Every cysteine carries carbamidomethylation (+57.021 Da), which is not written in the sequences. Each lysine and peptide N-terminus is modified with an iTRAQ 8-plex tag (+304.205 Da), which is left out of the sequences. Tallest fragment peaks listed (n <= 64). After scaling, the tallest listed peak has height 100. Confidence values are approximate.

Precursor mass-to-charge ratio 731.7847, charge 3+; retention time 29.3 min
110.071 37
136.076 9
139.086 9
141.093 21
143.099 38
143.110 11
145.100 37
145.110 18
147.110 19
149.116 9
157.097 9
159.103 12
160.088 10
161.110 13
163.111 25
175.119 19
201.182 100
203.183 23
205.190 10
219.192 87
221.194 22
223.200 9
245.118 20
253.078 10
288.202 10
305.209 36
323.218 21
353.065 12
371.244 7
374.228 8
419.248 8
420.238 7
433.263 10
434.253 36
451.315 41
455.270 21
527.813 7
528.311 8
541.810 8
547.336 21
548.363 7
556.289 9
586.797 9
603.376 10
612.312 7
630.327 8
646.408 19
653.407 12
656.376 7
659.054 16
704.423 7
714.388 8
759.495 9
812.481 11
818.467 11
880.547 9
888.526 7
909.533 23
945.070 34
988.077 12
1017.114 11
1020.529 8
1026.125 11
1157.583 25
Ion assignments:
y1+	451.32
Imm-H	110.07
b1+	434.25
b2+	547.34
b3+	646.41
y6++	653.41
y10++	880.55
b4+	759.50
b7++	541.81
b5+	888.53
Sequence: EIVIEGHVEKK
Assignment confidence: confident
Elemental formula: C78[13C]21H169N24[15N]3O27 | Monoisotopic mass: 2192.3297 Da | Precursor mass error: +1.2 ppm | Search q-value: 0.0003 | Protein match: SHSP domain-containing protein (C7M84_019848, A0A3R7NMZ6) | Species: Penaeus vannamei | Measured neutral mass: 2192.332 Da | Stretches of unproven order: G6-H7, V8-K10

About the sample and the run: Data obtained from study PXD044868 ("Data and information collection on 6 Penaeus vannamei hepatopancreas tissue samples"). This sample is of Penaeus vannamei origin. Sample conditions: material: hepatopancreas; treatment: white spot syndrome virus infection; time: 12 h post infection. Peptides were produced with trypsin as the protease. Run on Q Exactive HF.